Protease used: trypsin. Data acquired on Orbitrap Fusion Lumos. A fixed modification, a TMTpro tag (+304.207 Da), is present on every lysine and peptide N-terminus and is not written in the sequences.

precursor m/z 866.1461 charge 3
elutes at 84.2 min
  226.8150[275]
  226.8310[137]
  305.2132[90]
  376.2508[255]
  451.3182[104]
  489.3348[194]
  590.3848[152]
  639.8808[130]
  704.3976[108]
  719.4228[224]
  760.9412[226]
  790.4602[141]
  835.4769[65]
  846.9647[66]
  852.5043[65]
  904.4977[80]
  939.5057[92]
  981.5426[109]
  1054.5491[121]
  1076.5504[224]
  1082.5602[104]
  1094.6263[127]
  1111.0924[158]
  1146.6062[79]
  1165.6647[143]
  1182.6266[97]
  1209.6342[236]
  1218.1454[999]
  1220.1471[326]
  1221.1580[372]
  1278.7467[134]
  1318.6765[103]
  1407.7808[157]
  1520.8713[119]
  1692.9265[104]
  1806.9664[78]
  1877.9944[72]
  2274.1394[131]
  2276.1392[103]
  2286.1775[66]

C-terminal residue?
K = lysine.

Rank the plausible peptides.
ALTEANGDIELAIENMRK
Probability correct: 99%

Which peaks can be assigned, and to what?
ion	m/z
intact tag	305.2132
b1	376.2508
y1	451.3182
b2	489.3348
b3	590.3848
y8^2	639.8808
y9^2	704.3976
b4	719.4228
y10^2	760.9412
b5	790.4602
y4-NH3	835.4769
y12^2	846.9647
y4	852.5043
b6	904.4977
y14^2	939.5057
y5	981.5426
y16^2	1054.5491
b8	1076.5504
y6	1094.6263
y17^2	1111.0924
y7	1165.6647
y8	1278.7467
b10	1318.6765
y9	1407.7808
y10	1520.8713
y12	1692.9265
y13	1806.9664
y14	1877.9944

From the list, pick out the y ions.
y1, y4, y5, y6, y7, y8, y9, y10, y12, y13, y14, y16 and y17.